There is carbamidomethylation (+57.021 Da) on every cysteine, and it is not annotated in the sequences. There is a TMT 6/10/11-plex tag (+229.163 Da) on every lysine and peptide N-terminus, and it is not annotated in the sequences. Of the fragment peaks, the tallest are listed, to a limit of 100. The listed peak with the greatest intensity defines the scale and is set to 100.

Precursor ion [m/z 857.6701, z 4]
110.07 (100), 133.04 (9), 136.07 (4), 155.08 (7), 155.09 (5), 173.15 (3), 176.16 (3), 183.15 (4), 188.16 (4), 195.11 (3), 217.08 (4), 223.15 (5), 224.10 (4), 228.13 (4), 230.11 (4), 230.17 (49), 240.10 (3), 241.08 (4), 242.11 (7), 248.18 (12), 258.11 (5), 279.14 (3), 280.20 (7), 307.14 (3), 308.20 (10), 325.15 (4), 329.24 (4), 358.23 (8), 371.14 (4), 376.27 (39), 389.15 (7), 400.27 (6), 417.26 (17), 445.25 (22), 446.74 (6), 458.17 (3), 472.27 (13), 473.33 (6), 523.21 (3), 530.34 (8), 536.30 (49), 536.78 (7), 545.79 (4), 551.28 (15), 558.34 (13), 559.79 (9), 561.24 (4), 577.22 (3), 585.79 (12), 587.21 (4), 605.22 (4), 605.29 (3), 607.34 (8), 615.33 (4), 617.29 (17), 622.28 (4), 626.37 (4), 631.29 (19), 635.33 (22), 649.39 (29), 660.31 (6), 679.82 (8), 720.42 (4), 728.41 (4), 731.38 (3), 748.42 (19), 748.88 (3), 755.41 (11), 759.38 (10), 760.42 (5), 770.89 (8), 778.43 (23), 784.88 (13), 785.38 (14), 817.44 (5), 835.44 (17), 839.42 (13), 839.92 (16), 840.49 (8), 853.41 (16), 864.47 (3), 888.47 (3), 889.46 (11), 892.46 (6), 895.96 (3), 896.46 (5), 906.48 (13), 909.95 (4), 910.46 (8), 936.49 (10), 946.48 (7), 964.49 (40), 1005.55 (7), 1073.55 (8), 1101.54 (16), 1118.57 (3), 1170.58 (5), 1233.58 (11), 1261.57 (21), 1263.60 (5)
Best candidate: QNYLSEHCPPLHIPGSM(+15.99)SEVQELCK 98%
Molecular formula: C142[13C]8H237N37[15N]2O46S3
Monoisotopic mass: 3426.6776 Da
Matched intensity: 71%
Cleavages seen: 18 of 24
Stretches of unproven order: P10-L11, P14-E19
Explained peaks:
* 110.07 = imm H
* 133.04 = imm C(cam)
* 136.07 = imm Y
* 155.08 = int. PG
* 195.11 = int. PP
* 217.08 = int. SE
* 224.10 = int. PGS-H2O
* 228.13 = int. VQ
* 230.11 = int. QE-CO
* 230.17 = tag ion
* 240.10 = int. QE-H2O
* 242.11 = int. PGS
* 258.11 = int. QE
* 308.20 = int. PPL
* 358.23 = b1+
* 376.27 = y1+
* 389.15 = int. PGSM(+15.99)
* 445.25 = int. PPLH
* 472.27 = b2+
* 536.30 = y2+
* 551.28 = b7++
* 558.34 = int. PPLHI
* 605.22 = int. PGSM(+15.99)SE
* 607.34 = a3+
* 622.28 = b8-H2O++
* 631.29 = b8++
* 635.33 = b3+
* 649.39 = y3+
* 679.82 = b9++
* 720.42 = a4+
* 731.38 = b4-NH3+
* 748.42 = b4+
* 760.42 = y4-H2O+
* 778.43 = y4+
* 784.88 = b11++
* 785.38 = b11++ isotope
* 835.44 = b5+
* 853.41 = b12++
* 888.47 = y5-H2O+
* 889.46 = y5-NH3+
* 906.48 = y5+
* 909.95 = b13++
* 910.46 = b13++ isotope
* 936.49 = a6+
* 946.48 = b6-H2O+
* 964.49 = b6+
* 1005.55 = y6+
* 1073.55 = a7+
* 1101.54 = b7+
* 1233.58 = a8+
* 1261.57 = b8+

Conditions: Proteins were digested with trypsin. Tandem mass spectra were obtained by HCD.